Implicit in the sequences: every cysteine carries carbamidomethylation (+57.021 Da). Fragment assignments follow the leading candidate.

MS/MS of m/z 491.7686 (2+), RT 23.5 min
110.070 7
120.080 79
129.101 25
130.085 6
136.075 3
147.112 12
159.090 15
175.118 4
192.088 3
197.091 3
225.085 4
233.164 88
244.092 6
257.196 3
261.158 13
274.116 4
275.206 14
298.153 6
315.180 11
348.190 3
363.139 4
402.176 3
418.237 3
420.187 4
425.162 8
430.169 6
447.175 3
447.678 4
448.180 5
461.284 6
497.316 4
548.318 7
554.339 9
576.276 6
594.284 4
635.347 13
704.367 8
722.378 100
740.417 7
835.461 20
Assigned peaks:
120.080,imm F
129.101,y1-H2O
130.085,y1-NH3
147.112,y1
159.090,imm W
233.164,a2
257.196,y2-H2O
261.158,b2
274.116,int(SW)
275.206,y2
315.180,int(WK)
348.190,b3
418.237,y7^2+
448.180,int(SSSW)
461.284,y3
548.318,y4
635.347,y5
704.367,y6-H2O
722.378,y6
835.461,y7
Proposed peptide: FLSSSWKK (prob. 99%)
Modifications: none; Precursor error: -5.8 ppm; Explained intensity: 81%; Cleavages seen: 7 of 7; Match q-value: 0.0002; Protein: Short-chain dehydrogenase/reductase SDR (Fjoh_0453, A5FMT8); Position in protein: 64-71

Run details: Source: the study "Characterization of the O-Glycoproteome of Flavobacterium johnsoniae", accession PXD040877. The sample under study is from Flavobacterium johnsoniae UW101. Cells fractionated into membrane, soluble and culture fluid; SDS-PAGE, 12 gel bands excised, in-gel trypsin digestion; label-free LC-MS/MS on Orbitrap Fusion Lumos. Recorded for this sample: strain: UW101; material: soluble fraction; extract: SDS-PAGE gel bands, trypsin digest. The digestion used trypsin. The data come from Orbitrap Fusion Lumos.